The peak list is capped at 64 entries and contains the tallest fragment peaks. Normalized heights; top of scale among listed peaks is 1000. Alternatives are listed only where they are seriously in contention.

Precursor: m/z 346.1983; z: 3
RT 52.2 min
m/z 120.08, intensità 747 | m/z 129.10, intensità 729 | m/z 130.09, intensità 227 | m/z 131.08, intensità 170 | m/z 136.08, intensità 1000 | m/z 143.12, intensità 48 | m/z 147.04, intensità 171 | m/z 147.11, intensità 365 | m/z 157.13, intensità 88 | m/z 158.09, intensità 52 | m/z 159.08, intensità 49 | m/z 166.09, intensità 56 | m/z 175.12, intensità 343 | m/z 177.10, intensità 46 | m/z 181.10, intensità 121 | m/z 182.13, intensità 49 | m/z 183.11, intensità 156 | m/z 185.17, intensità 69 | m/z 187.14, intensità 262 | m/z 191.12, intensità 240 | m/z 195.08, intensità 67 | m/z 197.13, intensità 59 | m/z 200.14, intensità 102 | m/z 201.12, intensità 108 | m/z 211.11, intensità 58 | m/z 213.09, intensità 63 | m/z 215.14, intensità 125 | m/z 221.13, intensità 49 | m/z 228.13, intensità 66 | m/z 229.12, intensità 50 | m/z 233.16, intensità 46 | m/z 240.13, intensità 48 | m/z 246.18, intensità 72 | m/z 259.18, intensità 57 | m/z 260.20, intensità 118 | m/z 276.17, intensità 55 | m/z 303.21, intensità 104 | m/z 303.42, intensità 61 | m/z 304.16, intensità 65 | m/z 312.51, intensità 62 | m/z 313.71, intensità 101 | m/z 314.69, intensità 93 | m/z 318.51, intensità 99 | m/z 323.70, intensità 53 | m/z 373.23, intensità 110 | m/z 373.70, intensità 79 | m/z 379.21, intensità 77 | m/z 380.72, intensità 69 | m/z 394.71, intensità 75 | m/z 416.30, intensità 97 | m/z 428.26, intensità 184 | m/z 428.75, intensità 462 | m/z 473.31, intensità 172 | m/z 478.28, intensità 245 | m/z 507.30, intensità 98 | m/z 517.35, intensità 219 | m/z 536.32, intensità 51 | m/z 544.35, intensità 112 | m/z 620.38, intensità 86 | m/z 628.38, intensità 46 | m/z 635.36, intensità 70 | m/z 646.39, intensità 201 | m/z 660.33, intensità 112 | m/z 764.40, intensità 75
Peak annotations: 175.12 = y1 +R; 303.21 = y2 +K; 416.30 = y3 +L; 517.35 = y4 +T; 259.18 = y4(2+); 646.39 = y5 +E; 323.70 = y5(2+); 373.23 = y6(2+) +V; 158.09 = y1-17; 200.14 = y3-17(2+); 628.38 = y5-18; 314.69 = y5-18(2+); 428.26 = y7-18(2+); 428.75 = y7-17(2+); 136.08 = imm(Y)
Top hit: YQVETLKR [0.99]
Chemical formula: C46H77N13O14
Monoisotopic mass: 1035.5713 Da
Intensity explained: 33%
Cleavages seen: 6 of 7
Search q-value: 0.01
Protein: arginine--tRNA ligase (rars, A0A2B4RAG5)
Taxon: Stylophora pistillata
Measured neutral mass: 1035.573 Da

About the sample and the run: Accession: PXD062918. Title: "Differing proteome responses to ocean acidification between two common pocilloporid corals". The biological source of the sample is Stylophora pistillata. Sample details: material: whole body tissue; treatment: seawater pCO2 ~480 ppm (control); time: 62 days; medium: seawater at 28 C; method: Q Exactive HF, label-free. Proteins were digested with trypsin. Fragmentation was done with HCD.